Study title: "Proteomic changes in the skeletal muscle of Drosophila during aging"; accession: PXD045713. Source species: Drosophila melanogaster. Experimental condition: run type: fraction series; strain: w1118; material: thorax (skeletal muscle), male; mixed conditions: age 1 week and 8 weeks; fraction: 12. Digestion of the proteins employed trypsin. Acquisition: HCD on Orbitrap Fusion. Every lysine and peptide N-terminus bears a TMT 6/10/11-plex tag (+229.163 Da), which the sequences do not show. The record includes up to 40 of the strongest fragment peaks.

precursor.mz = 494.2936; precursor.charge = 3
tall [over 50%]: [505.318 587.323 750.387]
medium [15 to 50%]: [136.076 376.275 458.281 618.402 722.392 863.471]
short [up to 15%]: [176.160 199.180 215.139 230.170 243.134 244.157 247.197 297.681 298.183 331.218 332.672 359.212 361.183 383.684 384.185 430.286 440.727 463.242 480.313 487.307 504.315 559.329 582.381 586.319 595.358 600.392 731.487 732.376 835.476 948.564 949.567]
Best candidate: EVEYLLEK
Probability correct: 99%
Modified residues: only the fixed ones; Formula: C63[13C]8H115N11[15N]2O20; Calculated mass: 1479.8590 Da; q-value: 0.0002; Neutral mass: 1479.859 Da
Identified fragments: 136.076 [immonium Y], 215.139 [int(LE-CO)], 230.170 [cleaved tag], 243.134 [int(LE)], 244.157 [y2-H2O++], 331.218 [a1], 359.212 [b1], 376.275 [y1], 430.286 [a2], 458.281 [b2], 487.307 [y2-H2O], 505.318 [y2], 559.329 [a3], 587.323 [b3], 600.392 [y3-H2O], 618.402 [y3], 722.392 [a4], 731.487 [y4], 732.376 [b4-H2O], 750.387 [b4], 835.476 [a5], 863.471 [b5]